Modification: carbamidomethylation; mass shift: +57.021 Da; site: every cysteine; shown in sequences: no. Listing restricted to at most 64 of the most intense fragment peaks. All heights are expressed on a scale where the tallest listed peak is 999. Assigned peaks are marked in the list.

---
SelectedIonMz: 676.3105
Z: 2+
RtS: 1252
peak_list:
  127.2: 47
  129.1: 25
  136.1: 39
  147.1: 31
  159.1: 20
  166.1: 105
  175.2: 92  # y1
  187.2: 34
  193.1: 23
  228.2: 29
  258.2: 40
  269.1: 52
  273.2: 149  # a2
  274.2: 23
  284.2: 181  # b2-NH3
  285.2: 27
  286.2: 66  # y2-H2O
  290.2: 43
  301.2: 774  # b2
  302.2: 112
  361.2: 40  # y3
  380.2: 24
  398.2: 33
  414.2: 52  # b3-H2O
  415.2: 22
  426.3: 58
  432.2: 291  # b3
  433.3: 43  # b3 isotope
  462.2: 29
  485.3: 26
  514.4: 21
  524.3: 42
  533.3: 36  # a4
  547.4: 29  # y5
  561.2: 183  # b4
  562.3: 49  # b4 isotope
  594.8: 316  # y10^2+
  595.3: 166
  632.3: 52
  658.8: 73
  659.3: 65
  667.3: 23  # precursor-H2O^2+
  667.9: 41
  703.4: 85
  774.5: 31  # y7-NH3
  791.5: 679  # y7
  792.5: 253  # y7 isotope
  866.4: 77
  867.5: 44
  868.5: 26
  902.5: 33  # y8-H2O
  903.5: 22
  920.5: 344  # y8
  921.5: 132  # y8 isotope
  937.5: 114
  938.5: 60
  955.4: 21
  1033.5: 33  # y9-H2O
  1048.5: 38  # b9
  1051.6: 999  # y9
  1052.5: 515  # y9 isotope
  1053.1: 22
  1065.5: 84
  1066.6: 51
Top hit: YHMEPFSVGER
Confidence: almost certain
Other contenders: -
Modified residues: none | Elemental formula: C60H86N16O18S | Share of listed intensity explained: 74% | Cleavages seen: 8 of 10 | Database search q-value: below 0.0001 | Protein's organism: Nitrosopumilus maritimus | Precursor neutral mass: 1350.606 Da

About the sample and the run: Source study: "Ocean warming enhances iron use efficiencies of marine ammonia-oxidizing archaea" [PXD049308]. Organism of origin: Nitrosopumilus maritimus SCM1. Recorded for this sample: strain: SCM1; material: whole cells; medium: trace metal clean medium with 1 mM ammonia. Digestion: trypsin. The mass spectrometer used for acquisition was Orbitrap Fusion. Fragment masses are of low resolution, good to about 0.5 m/z.